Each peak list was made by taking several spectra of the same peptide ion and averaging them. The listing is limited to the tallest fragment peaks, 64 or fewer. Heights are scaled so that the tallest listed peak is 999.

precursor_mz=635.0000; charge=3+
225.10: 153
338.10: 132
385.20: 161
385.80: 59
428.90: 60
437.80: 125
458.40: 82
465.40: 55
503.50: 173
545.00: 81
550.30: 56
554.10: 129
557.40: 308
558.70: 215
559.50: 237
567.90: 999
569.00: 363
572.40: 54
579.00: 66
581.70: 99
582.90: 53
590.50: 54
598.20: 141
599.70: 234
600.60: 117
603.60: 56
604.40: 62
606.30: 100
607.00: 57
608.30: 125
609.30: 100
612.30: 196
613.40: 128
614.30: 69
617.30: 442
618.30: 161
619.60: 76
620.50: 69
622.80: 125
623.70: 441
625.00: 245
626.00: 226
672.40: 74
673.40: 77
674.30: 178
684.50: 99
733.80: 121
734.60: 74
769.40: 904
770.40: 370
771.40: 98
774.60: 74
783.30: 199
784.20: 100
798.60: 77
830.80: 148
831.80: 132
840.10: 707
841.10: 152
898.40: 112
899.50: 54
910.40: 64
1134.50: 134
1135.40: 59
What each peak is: y4 458.40; y5 557.40; y6 672.40; y7 769.40; y7++ 385.20; y8 898.40; y10++ 572.40; y12++ 684.50; y13++ 733.80; y14++ 783.30; y15++ 840.10; y16+++ 606.30; b2 225.10; b3 338.10; b6 673.40; b8++ 437.80; b9++ 503.50; b10 1134.50; b10++ 567.90; b12++ 674.30; b10-H2O++ 558.70; y7 iso1 770.40; b10 iso1 1135.40
Peptide call: SHLVVHSNMEPDVGLLR, confident, 99%
Modifications: none
Elemental formula: C82H135N25O25S
Matched intensity: 51%
Source protein: 60 kDa lysophospholipase (Aspg, O88202)
Order not fixed by the main ion series: G14-R17

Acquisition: The material is from Rattus norvegicus. Tandem mass spectra were obtained by CID. Fragment masses are of low resolution, good to about 0.5 m/z.